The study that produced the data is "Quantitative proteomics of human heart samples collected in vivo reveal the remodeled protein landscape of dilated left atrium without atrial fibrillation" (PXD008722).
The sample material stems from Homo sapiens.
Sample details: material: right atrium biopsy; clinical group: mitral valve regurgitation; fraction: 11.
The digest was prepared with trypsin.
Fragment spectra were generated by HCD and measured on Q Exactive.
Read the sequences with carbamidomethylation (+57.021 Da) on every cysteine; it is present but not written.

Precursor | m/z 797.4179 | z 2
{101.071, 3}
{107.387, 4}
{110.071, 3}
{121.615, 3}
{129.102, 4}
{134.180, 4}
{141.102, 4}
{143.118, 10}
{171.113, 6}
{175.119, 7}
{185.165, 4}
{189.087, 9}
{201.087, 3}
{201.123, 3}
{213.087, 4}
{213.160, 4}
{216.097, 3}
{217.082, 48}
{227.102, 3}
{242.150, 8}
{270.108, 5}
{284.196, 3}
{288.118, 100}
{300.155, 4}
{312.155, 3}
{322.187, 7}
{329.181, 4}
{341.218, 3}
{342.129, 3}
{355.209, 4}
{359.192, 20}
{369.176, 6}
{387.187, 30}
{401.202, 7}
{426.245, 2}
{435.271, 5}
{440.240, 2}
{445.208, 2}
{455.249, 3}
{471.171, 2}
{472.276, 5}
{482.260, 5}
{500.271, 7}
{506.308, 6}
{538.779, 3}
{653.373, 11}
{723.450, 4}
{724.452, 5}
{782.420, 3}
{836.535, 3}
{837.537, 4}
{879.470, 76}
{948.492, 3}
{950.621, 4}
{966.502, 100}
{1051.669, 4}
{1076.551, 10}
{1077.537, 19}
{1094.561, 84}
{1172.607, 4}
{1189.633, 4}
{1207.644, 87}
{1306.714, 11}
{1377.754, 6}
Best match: SEAVLQSPEFAIFR
Certainty: confident
PTMs: none
Molecular formula: C73H112N18O22
Calculated mass: 1592.8199 Da
Error: +0.9 ppm
Share of listed intensity explained: 90%
Cleavages seen: 12 of 13
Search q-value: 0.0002
Source protein: Dystrophin (DMD, P11532)
Protein positions: 738-751
Organism: Homo sapiens
What each peak is: 175.119 is y1; 322.187 is y2; 435.271 is y3; 506.308 is y4; 653.373 is y5; 782.420 is y6; 879.470 is y7; 440.240 is y7^2; 966.502 is y8; 1094.561 is y9; 1207.644 is y10; 1306.714 is y11; 1377.754 is y12; 217.082 is b2; 288.118 is b3; 387.187 is b4; 500.271 is b5; 948.492 is y8-18; 1076.551 is y9-18; 1077.537 is y9-17; 538.779 is y9-18^2; 1189.633 is y10-18; 270.108 is b3-18; 369.176 is b4-18; 482.260 is b5-18; 189.087 is a2; 359.192 is a4; 472.276 is a5; 143.118 is internal-AV-28; 171.113 is internal-AV; 185.165 is internal-VL-28; 201.087 is internal-EA; 213.160 is internal-VL; 216.097 is internal-QS; 227.102 is internal-PE; 242.150 is internal-LQ; 284.196 is internal-AVL; 300.155 is internal-EAV; 329.181 is internal-LQS; 341.218 is internal-VLQ; 445.208 is internal-PEFA; 101.071 is Q immonium